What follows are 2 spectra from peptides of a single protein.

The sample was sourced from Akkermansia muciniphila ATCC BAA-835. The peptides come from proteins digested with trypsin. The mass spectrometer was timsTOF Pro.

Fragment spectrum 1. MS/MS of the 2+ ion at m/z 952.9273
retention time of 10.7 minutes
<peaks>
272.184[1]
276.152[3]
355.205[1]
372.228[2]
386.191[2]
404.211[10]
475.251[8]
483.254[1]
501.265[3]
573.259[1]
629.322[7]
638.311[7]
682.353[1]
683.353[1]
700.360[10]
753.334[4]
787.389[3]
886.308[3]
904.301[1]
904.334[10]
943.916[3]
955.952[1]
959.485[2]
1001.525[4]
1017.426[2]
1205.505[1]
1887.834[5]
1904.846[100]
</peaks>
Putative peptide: KAATEQASTIC(triox)DYAQEK (90%)
Annotation:
m/z 276.152: y(2)
m/z 404.211: y(3)
m/z 475.251: y(4)
m/z 638.311: y(5)
m/z 753.334: y(6)
m/z 904.334: y(7)
m/z 1017.426: y(8)
m/z 1205.505: y(10)
m/z 372.228: b(4)
m/z 501.265: b(5)
m/z 629.322: b(6)
m/z 700.360: b(7)
m/z 787.389: b(8)
m/z 1001.525: b(10)
m/z 886.308: y(7)-H2O
m/z 483.254: b(5)-H2O
m/z 682.353: b(7)-H2O
m/z 943.916: parent-H2O++
m/z 1904.846: parent

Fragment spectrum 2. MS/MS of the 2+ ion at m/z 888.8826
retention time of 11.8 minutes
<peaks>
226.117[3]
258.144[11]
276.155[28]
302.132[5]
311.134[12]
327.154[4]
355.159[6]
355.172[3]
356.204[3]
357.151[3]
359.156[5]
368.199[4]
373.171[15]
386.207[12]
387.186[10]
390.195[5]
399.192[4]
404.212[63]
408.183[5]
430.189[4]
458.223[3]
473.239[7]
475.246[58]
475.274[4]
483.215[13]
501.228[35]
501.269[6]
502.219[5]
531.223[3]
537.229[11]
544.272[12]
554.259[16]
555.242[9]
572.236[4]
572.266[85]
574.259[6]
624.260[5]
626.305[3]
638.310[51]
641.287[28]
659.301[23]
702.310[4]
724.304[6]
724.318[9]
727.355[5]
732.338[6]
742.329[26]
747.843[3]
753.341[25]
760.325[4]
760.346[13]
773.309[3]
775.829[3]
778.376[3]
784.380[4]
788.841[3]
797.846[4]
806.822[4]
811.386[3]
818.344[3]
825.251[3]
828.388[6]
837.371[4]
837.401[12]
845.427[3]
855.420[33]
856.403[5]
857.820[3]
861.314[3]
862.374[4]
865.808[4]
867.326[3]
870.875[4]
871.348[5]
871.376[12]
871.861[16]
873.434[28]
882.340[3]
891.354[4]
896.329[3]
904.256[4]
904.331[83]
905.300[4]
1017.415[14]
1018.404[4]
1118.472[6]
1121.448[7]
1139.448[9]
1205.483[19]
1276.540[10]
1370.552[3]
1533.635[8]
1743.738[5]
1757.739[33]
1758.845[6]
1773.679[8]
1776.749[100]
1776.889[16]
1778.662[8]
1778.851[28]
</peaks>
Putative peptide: AATEQASTIC(triox)DYAQEK (90%)
Annotation:
m/z 276.155: y(2)
m/z 404.212: y(3)
m/z 475.246: y(4)
m/z 638.310: y(5)
m/z 753.341: y(6)
m/z 904.331: y(7)
m/z 1017.415: y(8)
m/z 1118.472: y(9)
m/z 1205.483: y(10)
m/z 1276.540: y(11)
m/z 1533.635: y(13)
m/z 373.171: b(4)
m/z 501.228: b(5)
m/z 572.266: b(6)
m/z 659.301: b(7)
m/z 760.346: b(8)
m/z 873.434: b(9)
m/z 1139.448: b(11)
m/z 258.144: y(2)-H2O
m/z 386.207: y(3)-H2O
m/z 387.186: y(3)-NH3
m/z 458.223: y(4)-NH3
m/z 226.117: b(3)-H2O
m/z 355.159: b(4)-H2O
m/z 483.215: b(5)-H2O
m/z 554.259: b(6)-H2O
m/z 555.242: b(6)-NH3
m/z 641.287: b(7)-H2O
m/z 742.329: b(8)-H2O
m/z 855.420: b(9)-H2O
m/z 856.403: b(9)-NH3
m/z 1121.448: b(11)-H2O
m/z 544.272: a(6)
m/z 1776.749: parent
m/z 302.132: int ATE
m/z 359.156: int TEQ
m/z 430.189: int ATEQ

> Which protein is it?
DUF883 domain-containing protein (Amuc_0162, B2ULW2).

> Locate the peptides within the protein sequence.
KAATEQASTICDYAQEK (48-64), AATEQASTICDYAQEK (49-64).

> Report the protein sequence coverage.
16%, that is 17 of 108 residues.